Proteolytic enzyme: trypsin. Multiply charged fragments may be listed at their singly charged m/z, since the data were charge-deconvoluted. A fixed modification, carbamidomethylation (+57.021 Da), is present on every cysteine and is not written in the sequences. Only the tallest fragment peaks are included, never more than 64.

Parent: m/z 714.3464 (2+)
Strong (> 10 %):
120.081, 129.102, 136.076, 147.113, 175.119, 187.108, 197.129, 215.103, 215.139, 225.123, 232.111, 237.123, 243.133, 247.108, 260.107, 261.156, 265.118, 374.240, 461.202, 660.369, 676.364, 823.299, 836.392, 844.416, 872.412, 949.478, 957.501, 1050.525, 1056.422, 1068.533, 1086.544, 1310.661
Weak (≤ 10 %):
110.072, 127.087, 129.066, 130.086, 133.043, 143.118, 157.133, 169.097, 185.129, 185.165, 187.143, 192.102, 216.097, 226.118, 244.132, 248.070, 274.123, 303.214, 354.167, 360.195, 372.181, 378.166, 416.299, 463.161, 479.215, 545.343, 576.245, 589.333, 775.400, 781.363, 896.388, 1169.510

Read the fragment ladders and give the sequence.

Precursor neutral mass is 1426.678 Da (m/z 714.3464, charge state 2+).

y series | from C-terminus | start H2O + H+ (19.018):
y1 147.113: +128.095 = K
y2 261.156: +114.043 = N
y3 374.240: +113.084 = L/I
y5 589.333: +215.093 = possibly N + T, or Q + S
y6 676.364: +87.031 = S
y7 836.392: +160.028 = C(+57.02)
y8 949.478: +113.086 = L/I
y9 1050.525: +101.047 = T
From the last y ion up to MH+: 377.16 = a gap (residues unknown)

b-ion series, N-terminus onward, starting at 1.007 (a proton):
b2 215.103: +214.096 = possibly D + V
b3 378.166: +163.063 = Y
b4 479.215: +101.049 = T

Partial sequence: <214.096>YTLCS<215.093>LNK. Read L as L or I.

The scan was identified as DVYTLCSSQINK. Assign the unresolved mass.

- DV: calculated 214.095, observed 214.096
- SQ: calculated 215.091, observed 215.093
Total: 1426.676 Da calculated, 1426.678 Da from the precursor.

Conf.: 99%
Assignments:
- y1, 147.113
- y2, 261.156
- y3, 374.240
- y5, 589.333
- y6, 676.364
- y7, 836.392
- y8, 949.478
- y9, 1050.525
- b2, 215.103
- b3, 378.166
- b4, 479.215
- y1-H2O, 129.102
- y1-NH3, 130.086
- y2-NH3, 244.132
- b4-H2O, 461.202
- a2, 187.108
- internal CSSQ, 463.161
- immonium C(cam), 133.043
- immonium Y, 136.076